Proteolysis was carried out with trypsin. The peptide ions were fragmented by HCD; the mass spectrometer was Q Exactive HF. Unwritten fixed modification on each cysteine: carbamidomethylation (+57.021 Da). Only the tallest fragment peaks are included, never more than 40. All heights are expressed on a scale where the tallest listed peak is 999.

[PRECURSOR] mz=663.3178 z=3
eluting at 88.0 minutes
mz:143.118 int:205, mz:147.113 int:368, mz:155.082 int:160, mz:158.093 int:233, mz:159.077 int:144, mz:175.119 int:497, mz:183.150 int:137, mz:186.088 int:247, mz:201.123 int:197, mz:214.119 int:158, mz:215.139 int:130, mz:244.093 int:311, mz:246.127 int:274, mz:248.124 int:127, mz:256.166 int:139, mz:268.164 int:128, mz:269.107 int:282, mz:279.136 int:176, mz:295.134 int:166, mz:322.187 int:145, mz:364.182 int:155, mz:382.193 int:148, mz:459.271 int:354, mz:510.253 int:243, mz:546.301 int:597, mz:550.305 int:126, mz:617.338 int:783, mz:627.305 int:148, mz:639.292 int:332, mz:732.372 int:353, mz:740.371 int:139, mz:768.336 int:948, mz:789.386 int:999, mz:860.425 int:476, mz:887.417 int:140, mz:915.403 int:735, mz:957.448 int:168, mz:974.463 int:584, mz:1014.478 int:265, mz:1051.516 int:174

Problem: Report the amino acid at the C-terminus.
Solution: Arginine, R.

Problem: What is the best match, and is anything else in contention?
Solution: HMLQEEFVNAGDASGAGVR
Probability: 99%

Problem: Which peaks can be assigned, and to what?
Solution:
m/z 789.386: y(9)
m/z 768.336: b(6)
m/z 617.338: y(7)
m/z 915.403: b(7)
m/z 546.301: y(6)
m/z 974.463: y(11)
m/z 175.119: y(1)
m/z 860.425: y(10)
m/z 459.271: y(5)
m/z 732.372: y(8)
m/z 639.292: b(5)
m/z 244.093: int(AGD)
m/z 269.107: b(2)
m/z 1014.478: b(8)
m/z 186.088: int(NA)
m/z 510.253: b(4)
m/z 158.093: y(1)-NH3
m/z 957.448: y(11)-NH3
m/z 214.119: int(VN)
m/z 364.182: b(3)-H2O
m/z 382.193: b(3)
m/z 159.077: int(AS)